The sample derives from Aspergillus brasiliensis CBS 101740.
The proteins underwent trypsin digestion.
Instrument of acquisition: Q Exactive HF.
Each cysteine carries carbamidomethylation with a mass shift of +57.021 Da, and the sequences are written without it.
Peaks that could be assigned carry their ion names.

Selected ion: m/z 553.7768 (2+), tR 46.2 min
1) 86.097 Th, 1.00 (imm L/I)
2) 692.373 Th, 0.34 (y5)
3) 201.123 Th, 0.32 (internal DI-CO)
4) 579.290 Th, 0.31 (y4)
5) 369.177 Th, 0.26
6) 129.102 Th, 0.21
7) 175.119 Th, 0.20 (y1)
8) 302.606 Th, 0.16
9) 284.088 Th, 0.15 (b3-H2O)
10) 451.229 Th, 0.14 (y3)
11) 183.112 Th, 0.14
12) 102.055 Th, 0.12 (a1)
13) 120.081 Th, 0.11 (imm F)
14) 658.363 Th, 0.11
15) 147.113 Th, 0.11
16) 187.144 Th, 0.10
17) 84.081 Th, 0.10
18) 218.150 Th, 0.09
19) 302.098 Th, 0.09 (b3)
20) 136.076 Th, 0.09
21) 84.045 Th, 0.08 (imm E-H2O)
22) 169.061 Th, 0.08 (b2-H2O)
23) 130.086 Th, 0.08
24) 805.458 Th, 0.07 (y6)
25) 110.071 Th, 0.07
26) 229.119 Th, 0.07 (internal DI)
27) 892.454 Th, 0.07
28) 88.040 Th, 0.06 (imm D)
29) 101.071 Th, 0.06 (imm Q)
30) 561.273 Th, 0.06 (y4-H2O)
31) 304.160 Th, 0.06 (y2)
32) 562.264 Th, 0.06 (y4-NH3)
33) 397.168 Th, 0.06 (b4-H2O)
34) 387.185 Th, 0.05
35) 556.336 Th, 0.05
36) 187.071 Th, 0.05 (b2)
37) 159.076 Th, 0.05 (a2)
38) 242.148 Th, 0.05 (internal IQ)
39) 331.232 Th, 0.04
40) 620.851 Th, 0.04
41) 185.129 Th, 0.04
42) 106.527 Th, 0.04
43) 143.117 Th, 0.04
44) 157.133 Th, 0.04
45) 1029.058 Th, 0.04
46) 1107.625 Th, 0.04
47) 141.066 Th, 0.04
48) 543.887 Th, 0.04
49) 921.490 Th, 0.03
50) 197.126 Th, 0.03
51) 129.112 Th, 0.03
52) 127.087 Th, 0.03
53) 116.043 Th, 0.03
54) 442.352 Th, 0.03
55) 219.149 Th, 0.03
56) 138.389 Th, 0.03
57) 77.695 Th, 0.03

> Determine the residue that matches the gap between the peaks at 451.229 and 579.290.
They sit 128.061 apart, and that matches glutamine (Q) (residue mass 128.059).

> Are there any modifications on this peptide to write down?
Negative.

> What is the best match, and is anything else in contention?
EGDIIQFER (99%)

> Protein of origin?
glutamate--tRNA ligase (ASPBRDRAFT_157151, A0A1L9UCD9), residues 676 to 684.

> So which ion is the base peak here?
At m/z 86.097: imm L/I, corresponding to the immonium ion of leucine or isoleucine.

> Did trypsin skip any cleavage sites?
Count: 0.

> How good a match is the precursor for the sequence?
Compared with the calculated m/z (553.7775), the error amounts to -1.2 ppm.